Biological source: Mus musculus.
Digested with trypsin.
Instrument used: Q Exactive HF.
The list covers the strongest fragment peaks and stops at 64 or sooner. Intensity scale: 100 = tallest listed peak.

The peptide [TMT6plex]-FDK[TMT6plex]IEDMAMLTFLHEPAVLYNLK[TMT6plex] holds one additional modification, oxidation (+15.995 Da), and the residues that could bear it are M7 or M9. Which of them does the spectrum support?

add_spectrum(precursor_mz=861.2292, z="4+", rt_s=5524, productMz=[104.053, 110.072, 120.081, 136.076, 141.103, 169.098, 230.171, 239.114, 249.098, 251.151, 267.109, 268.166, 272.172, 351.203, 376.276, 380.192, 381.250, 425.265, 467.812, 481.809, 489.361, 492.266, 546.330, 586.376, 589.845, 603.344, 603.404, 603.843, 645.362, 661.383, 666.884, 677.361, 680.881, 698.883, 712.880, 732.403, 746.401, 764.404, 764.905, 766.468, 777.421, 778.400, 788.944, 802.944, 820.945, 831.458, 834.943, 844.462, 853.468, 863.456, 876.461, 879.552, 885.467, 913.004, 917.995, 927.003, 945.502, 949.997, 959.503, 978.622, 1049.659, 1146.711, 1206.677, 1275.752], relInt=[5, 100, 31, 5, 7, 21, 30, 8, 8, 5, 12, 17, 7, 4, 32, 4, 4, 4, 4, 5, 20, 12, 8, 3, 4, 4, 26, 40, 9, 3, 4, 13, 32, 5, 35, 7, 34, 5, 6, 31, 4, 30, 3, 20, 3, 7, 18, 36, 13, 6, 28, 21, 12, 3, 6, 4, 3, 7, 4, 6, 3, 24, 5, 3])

Localized to M7: [TMT6plex]-FDK[TMT6plex]IEDM[Oxidation]AMLTFLHEPAVLYNLK[TMT6plex]. Evidence: b7++ at 677.361 and b8++ at 712.880. Fits M7. Does not fit M9.

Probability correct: 99%
Identified fragments:
y1+ +K[TMT6plex]: 376.276
y2+ +L: 489.361
y3+ +N: 603.404
y4+ +Y: 766.468
y5+ +L: 879.552
y6+ +V: 978.622
y7+ +A: 1049.659
y8+ +P: 1146.711
y9+ +E: 1275.752
b2+ +[TMT6plex]-FD: 492.266
b3++ +K[TMT6plex]: 425.265
b4++ +I: 481.809
b5++ +E: 546.330
b6+ +D: 1206.677
b6++: 603.843
b7++ +M[Oxidation]: 677.361
b8++ +A: 712.880
b9++ +M: 778.400
b10++ +L: 834.943
b11++ +T: 885.467
y3-NH3+: 586.376
b11-H2O++: 876.461
b12-H2O++: 949.997
int. PA-CO: 141.103
int. PA: 169.098
int. HE-CO: 239.114
int. HE-H2O: 249.098
int. LH: 251.151
int. HE: 267.109
int. PAV: 268.166
int. LHE: 380.192
int. PAVL: 381.250
immonium M: 104.053
immonium H: 110.072
immonium F: 120.081
immonium Y: 136.076
cleaved tag: 230.171